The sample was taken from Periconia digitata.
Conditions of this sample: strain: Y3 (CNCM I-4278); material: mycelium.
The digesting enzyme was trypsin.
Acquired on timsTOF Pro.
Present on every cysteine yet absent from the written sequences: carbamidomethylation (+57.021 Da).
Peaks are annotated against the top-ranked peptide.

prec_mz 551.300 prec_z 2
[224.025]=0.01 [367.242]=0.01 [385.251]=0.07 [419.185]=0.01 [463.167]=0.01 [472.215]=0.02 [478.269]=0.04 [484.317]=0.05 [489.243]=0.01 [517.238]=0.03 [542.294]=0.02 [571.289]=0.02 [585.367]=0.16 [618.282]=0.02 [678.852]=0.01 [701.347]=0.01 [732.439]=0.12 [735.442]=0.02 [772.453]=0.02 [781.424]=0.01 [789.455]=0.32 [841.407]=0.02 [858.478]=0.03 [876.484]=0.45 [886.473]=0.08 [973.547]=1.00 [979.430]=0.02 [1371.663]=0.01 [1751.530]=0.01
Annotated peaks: 385.251 (y3); 484.317 (y4); 585.367 (y5); 732.439 (y6); 789.455 (y7); 876.484 (y8); 973.547 (y9); 517.238 (b6); 618.282 (b7); 367.242 (y3-H2O); 858.478 (y8-H2O); 478.269 (y9-H2O++); 489.243 (a6); 542.294 (prec-H2O++)
What it could be:
* GAPSGFTVPIR, secure, 99%
Protein: C-1-tetrahydrofolate synthase, cytoplasmic (PDIGIT_LOCUS15398, A0A9W4UXH0)
Location: 962-972
Species: Periconia digitata
Neutral mass: 1100.585 Da